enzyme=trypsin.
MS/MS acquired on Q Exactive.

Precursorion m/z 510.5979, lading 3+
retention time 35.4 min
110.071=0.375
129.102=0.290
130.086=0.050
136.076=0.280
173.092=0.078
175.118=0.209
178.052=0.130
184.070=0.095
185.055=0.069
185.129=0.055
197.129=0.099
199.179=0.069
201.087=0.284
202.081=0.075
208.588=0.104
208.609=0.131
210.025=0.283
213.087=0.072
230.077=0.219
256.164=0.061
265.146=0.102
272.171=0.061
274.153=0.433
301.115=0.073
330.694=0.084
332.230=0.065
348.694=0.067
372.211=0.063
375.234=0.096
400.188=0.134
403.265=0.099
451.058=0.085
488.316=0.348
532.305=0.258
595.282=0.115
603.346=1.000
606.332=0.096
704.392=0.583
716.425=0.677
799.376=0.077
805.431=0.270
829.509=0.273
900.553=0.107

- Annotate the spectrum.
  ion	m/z
y(3)+ +GKK	332.230
y(4)+ +A	403.265
y(5)+ +E	532.305
y(6)+ +A	603.346
y(7)+ +I	716.425
y(8)+ +I	829.509
y(9)+ +A	900.553
b(2)+ +ND	230.077
b(3)+ +A	301.115
y(1)-H2O+	129.102
y(1)-NH3+	130.086
y(12)-H2O++	606.332
a(2)+	202.081
AAI internal	256.164

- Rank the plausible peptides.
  {"NDAEEAAIIAEAGKK": "99%"}

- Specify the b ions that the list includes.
  b2 and b3.